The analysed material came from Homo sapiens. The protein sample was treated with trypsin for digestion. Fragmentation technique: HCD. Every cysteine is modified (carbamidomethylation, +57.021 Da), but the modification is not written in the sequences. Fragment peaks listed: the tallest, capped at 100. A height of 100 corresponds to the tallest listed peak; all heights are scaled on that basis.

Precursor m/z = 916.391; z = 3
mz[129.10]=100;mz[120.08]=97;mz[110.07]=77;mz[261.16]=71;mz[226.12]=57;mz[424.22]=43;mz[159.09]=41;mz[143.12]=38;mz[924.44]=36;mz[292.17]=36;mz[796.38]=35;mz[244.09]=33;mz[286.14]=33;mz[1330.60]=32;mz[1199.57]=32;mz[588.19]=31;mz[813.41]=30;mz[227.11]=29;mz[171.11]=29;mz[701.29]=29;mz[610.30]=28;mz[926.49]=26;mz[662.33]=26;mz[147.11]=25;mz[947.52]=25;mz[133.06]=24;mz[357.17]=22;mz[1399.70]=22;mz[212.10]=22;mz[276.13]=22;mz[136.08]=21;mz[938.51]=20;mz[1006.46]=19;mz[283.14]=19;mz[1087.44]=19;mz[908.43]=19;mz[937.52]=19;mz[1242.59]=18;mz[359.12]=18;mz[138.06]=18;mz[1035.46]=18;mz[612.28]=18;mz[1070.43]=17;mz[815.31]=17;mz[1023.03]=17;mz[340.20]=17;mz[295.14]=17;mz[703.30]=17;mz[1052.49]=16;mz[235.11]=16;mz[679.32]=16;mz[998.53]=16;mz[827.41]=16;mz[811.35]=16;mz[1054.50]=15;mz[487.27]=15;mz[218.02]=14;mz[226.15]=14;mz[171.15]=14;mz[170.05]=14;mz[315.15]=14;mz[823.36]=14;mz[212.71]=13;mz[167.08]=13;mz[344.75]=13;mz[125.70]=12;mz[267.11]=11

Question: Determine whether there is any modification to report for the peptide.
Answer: No modification to report.

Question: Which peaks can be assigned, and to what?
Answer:
  133.06 y1
  261.16 y2
  424.22 y3
  610.30 y4
  796.38 y5
  924.44 y7
  1052.49 y8
  1199.57 y9
  1330.60 y10
  244.09 b2
  359.12 b3
  588.19 b5
  701.29 b6
  815.31 b7
  1087.44 b10
  1035.46 y8-NH3
  315.15 GAW internal
  120.08 F immonium
  136.08 Y immonium
  159.09 W immonium

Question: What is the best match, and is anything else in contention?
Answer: DQDNDLNTGNCAVMFQGAWWYKN (very strong)

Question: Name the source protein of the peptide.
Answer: Ficolin-2 (FCN2, Q15485), residues 247 to 269.

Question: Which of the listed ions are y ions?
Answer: y1, y2, y3, y4, y5, y7, y8, y9 and y10.

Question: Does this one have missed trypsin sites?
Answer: 1, C-terminal to K22.

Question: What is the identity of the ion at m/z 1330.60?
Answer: The peak at m/z 1330.60 belongs to y10, i.e. the last 10 residues (MFQGAWWYKN), charge 1+.